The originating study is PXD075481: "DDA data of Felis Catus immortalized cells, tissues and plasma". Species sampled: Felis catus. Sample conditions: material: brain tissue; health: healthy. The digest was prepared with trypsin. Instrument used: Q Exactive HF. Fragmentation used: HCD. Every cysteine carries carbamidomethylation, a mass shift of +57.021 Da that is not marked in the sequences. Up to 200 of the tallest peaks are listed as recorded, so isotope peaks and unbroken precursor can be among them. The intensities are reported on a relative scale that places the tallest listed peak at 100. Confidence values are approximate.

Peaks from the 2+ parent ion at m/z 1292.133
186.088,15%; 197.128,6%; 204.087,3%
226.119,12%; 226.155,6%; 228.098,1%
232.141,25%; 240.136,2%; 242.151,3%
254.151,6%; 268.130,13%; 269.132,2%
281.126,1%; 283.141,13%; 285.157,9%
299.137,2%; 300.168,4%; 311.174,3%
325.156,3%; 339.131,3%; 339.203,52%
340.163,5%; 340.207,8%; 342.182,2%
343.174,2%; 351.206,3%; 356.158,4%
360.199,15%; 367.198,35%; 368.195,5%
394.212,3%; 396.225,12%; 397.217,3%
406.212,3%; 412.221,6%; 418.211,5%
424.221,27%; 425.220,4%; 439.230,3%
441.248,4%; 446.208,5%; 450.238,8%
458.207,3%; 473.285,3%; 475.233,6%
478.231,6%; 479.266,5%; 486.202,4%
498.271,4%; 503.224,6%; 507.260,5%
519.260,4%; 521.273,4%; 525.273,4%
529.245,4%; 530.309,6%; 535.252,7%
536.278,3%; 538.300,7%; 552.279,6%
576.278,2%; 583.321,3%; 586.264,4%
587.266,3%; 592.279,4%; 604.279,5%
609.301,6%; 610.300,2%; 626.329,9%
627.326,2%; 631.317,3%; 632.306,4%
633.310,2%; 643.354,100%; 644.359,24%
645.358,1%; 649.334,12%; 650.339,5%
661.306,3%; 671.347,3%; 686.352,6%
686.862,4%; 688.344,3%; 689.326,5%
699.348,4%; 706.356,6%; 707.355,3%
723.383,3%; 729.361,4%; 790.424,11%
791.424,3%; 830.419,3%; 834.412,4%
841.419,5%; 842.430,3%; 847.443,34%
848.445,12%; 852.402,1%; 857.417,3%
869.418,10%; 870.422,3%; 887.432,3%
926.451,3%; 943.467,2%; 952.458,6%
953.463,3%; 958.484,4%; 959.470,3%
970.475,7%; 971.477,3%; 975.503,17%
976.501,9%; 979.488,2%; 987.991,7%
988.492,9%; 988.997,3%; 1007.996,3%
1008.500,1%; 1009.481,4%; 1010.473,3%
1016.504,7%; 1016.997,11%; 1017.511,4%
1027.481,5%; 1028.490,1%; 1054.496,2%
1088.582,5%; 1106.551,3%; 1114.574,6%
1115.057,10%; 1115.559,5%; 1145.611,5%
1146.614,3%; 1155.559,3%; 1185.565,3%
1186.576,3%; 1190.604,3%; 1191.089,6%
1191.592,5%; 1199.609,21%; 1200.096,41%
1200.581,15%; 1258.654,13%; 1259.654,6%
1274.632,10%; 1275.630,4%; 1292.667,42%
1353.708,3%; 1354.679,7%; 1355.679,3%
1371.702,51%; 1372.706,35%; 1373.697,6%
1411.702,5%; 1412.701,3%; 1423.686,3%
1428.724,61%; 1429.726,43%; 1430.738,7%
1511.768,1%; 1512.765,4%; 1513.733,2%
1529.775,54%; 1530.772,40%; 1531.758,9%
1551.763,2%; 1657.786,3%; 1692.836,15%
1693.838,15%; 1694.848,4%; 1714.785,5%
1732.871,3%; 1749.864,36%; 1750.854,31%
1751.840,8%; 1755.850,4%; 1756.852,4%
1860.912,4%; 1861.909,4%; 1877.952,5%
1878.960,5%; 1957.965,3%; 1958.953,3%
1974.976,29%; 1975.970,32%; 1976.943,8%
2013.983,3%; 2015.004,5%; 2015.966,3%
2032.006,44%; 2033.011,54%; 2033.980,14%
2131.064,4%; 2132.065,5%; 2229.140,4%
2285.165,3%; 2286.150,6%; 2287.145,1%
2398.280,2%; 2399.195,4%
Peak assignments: 643.354 -> y6+, 1428.724 -> y14+, 1529.775 -> y15+, 2033.011 -> y20+ isotope, 1371.702 -> y13+, 2032.006 -> y20+, 1429.726 -> y14+ isotope, 1530.772 -> y15+ isotope, 1749.864 -> y17+, 367.198 -> P(+15.99)GPV internal, 1372.706 -> y13+ isotope, 847.443 -> y8+, 1975.970 -> y19+ isotope, 1750.854 -> y17+ isotope, 1974.976 -> y19+, 424.221 -> P(+15.99)GPVG internal, 232.141 -> y2+, 644.359 -> y6+ isotope, 1199.609 -> y24++, 975.503 -> y9+, 1693.838 -> y16+ isotope, 1692.836 -> y16+, 186.088 -> b2+, 360.199 -> y3+, 268.130 -> P(+15.99)GP internal, 283.141 -> GPQ internal, 1258.654 -> y12+, 848.445 -> y8+ isotope, 226.119 -> PQ internal, 790.424 -> y7+, 1016.997 -> y20++ isotope, 626.329 -> y6-NH3+, 976.501 -> y9+ isotope, 988.492 -> y19++ isotope, 1430.738 -> y14+ 2nd isotope, 535.252 -> b6-NH3+, 1354.679 -> y13-NH3+, 1016.504 -> y20++, 987.991 -> y19++, 1191.089 -> y24-NH3++, 530.309 -> y5+, 609.301 -> b7+, 1259.654 -> y12+ isotope, 254.151 -> GPV internal, 686.352 -> y13++, 2286.150 -> y23+ isotope, 412.221 -> P(+15.99)GLQ internal, 706.356 -> b8+, 197.128 -> PV internal, 552.279 -> b6+, 1114.574 -> y22++, 1191.592 -> y24-NH3++ isotope, 2132.065 -> y21+ isotope, 604.279 -> PQGYTG internal, 340.163 -> GPQG internal, 1145.611 -> y11+, 1088.582 -> y10+, 1411.702 -> y14-NH3+, 446.208 -> PQGY internal, 479.266 -> PVGPQ internal, 689.326 -> b8-NH3+, 2131.064 -> y21+, 425.220 -> P(+15.99)GPVG internal isotope, 1860.912 -> y18-NH3+, 834.412 -> b9+, 1512.765 -> y15-NH3+, 356.158 -> b4+, 1861.909 -> y18-NH3+ isotope, 958.484 -> y9-NH3+, 1694.848 -> y16+ 2nd isotope, 592.279 -> b7-NH3+, 521.273 -> P(+15.99)GPVGP internal, 473.285 -> y4+, 311.174 -> GPVG internal, 1412.701 -> y14-NH3+ isotope, 791.424 -> y7+ isotope, 1146.614 -> y11+ isotope, 1190.604 -> y24-H2O++, 1355.679 -> y13-NH3+ isotope, 707.355 -> b8+ isotope, 2285.165 -> y23+, 1155.559 -> b12+, 988.997 -> y19++ 2nd isotope, 1007.996 -> y20-NH3++, 2013.983 -> y20-H2O+, 351.206 -> PVGP internal, 1957.965 -> y19-NH3+, 1958.953 -> y19-NH3+ isotope, 688.344 -> b8-H2O+, 830.419 -> y8-NH3+, 339.131 -> b4-NH3+, 242.151 -> LQ internal, 610.300 -> b7+ isotope, 1054.496 -> b11+, 627.326 -> y6-NH3+ isotope, 979.488 -> y19-NH3++, 343.174 -> y3-NH3+, 269.132 -> P(+15.99)GP internal isotope, 299.137 -> b3+, 1008.500 -> y20-NH3++ isotope, 2287.145 -> y23+ 2nd isotope, 645.358 -> y6+ 2nd isotope, 281.126 -> b3-H2O+, 1511.768 -> y15-H2O+
Top hit: GQP(+15.99)GPVGPQGYTGP(+15.99)P(+15.99)GLQGFP(+15.99)GLQGR (50%); else GQPGP(+15.99)VGPQGYTGP(+15.99)P(+15.99)GLQGFP(+15.99)GLQGR (10%)
The peaks do not settle the modification site.